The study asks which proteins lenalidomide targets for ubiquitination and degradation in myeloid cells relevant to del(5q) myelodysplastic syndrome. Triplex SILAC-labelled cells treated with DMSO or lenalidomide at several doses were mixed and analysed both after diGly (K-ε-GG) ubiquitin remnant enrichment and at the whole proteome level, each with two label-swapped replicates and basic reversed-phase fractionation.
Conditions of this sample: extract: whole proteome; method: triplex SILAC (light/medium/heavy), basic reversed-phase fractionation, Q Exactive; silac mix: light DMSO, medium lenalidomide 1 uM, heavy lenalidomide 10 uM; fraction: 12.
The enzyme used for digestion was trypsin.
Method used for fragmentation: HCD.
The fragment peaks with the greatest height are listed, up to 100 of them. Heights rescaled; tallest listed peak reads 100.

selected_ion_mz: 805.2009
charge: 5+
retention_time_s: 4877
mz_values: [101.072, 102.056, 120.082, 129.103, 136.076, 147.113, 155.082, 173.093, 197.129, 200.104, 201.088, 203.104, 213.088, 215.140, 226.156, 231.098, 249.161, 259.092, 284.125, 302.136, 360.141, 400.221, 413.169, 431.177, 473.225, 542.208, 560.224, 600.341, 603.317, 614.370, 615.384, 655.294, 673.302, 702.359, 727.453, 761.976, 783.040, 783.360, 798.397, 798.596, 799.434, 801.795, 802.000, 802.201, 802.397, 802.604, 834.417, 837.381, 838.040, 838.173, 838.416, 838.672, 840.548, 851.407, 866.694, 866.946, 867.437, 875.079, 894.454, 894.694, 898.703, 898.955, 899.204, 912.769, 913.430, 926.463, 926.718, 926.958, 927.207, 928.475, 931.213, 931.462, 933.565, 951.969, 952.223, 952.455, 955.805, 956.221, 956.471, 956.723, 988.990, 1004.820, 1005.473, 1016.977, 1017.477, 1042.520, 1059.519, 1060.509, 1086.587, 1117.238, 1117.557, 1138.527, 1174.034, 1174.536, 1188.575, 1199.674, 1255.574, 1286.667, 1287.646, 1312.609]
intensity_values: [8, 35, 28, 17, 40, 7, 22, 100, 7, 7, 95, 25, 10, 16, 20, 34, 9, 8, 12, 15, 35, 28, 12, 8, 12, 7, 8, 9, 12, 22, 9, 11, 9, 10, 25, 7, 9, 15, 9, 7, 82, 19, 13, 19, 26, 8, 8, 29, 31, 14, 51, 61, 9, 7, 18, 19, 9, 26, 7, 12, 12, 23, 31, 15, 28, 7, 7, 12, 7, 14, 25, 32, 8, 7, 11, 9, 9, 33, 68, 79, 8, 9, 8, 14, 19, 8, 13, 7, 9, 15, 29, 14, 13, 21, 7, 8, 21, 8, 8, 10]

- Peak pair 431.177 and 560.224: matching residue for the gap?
  The distance between the peaks is 129.047, which fits the residue mass of glutamate (E), 129.043.

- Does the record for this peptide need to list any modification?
  Modified: yes (carbamidomethylation on C20).

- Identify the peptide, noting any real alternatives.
  - AETEEIPKIFQILYANEGEC[Carbamidomethyl]RKDVEMEPVQQAEK [high]

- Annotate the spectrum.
  Q immonium: 101.072
E immonium: 102.056
F immonium: 120.082
y1-H2O: 129.103
Y immonium: 136.076
y1: 147.113
a2: 173.093
b2: 201.088
b3-H2O: 284.125
b3: 302.136
int. ETE: 360.141
y7^2+: 400.221
b4-H2O: 413.169
b4: 431.177
int. TEEI: 473.225
b5-H2O: 542.208
b5: 560.224
y5: 603.317
int. PKIFQ: 614.370
b6-H2O: 655.294
b6: 673.302
int. PKIFQI: 727.453
y20^3+: 783.040
y7: 799.434
precursor-NH3^5+: 801.795
precursor-NH3^5+ isotope: 802.000
precursor-NH3^5+ 2nd isotope: 802.201
precursor-NH3^5+ 3rd isotope: 802.397
y21^3+: 837.381
y22^3+: 875.079
y23^3+: 912.769
y8: 928.475
y17^2+: 1016.977
y17^2+ isotope: 1017.477
y9: 1059.519
y28^3+: 1117.238
y19^2+: 1138.527
y20^2+: 1174.034
y20^2+ isotope: 1174.536
y10: 1188.575
y21^2+: 1255.574
b11: 1286.667
y11: 1287.646

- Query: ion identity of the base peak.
  m/z: 173.093 | Ion: a2 | Description: the first 2 residues (AE), charge 1+, minus CO

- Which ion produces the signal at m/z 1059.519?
  The peak at m/z 1059.519 comes from y9, that is, the last 9 residues (MEPVQQAEK), charge 1+.

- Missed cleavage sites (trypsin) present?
  The missed-cleavage count is 3, with no cut after K8, R21 and K22.

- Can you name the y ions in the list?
  y1, y5, y7, y8, y9, y10, y11, y17, y19, y20, y21, y22, y23 and y28.